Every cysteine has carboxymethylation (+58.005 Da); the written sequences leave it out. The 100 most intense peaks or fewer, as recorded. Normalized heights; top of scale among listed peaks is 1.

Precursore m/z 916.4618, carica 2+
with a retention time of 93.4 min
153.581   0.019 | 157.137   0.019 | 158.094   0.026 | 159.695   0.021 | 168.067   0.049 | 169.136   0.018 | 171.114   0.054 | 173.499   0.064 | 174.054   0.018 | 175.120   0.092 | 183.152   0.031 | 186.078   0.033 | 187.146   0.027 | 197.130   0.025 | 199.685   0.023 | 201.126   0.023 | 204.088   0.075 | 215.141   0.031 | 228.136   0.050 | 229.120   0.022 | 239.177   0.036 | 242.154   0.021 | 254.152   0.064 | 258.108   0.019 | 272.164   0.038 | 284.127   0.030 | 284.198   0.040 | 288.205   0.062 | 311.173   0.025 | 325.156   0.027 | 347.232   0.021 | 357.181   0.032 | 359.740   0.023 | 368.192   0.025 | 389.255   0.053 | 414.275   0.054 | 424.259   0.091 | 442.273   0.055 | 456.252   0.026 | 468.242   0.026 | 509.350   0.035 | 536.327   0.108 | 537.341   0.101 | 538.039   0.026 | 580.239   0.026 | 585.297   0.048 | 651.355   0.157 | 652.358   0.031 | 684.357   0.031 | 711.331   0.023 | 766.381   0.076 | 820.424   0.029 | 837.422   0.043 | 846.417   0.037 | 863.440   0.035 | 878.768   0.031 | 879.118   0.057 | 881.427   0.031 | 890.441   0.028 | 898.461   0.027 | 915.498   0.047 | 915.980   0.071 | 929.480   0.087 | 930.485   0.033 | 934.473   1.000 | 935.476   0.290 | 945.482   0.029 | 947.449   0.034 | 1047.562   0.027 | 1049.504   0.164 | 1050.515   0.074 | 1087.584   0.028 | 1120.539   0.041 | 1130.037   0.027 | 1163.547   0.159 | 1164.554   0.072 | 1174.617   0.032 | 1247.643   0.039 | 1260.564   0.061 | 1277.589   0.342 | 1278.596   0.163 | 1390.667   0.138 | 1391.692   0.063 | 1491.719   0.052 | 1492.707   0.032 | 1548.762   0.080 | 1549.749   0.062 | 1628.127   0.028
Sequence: GLLGTLNNDPADDFTLR
Reliability: 0.99
Mods: none
Matched intensity: 68%
Backbone bonds with an ion: 15 of 16
Neutral mass: 1830.909 Da
Stretches of unproven order: G1-L2
Annotated peaks:
158.094,y1-NH3
171.114,b2
175.120,y1
187.146,int(TL-CO)
197.130,int(TL-H2O)
215.141,int(TL)
228.136,int(LN)
254.152,int(LGT-H2O)
272.164,int(LGT)
284.127,int(DPA)
284.198,b3
288.205,y2
389.255,y3
414.275,a5
424.259,b5-H2O
442.273,b5
536.327,y4
537.341,b6-H2O
651.355,y5
652.358,y5 13C
766.381,y6
837.422,y7
898.461,b9
934.473,y8
935.476,y8 13C
1049.504,y9
1050.515,y9 13C
1163.547,y10
1164.554,y10 13C
1260.564,y11-NH3
1277.589,y11
1278.596,y11 13C
1390.667,y12
1491.719,y13
1548.762,y14

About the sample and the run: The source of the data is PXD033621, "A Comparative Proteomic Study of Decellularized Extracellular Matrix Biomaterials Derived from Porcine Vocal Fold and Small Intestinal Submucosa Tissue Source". Taxon: Sus scrofa. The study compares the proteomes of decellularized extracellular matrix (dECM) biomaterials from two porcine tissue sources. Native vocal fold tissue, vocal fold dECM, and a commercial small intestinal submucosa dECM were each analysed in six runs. Recorded for this sample: material: small intestinal submucosa; treatment: decellularized (commercial). Enzymatic digestion was performed using trypsin. Measurements were performed with Orbitrap Fusion as the instrument.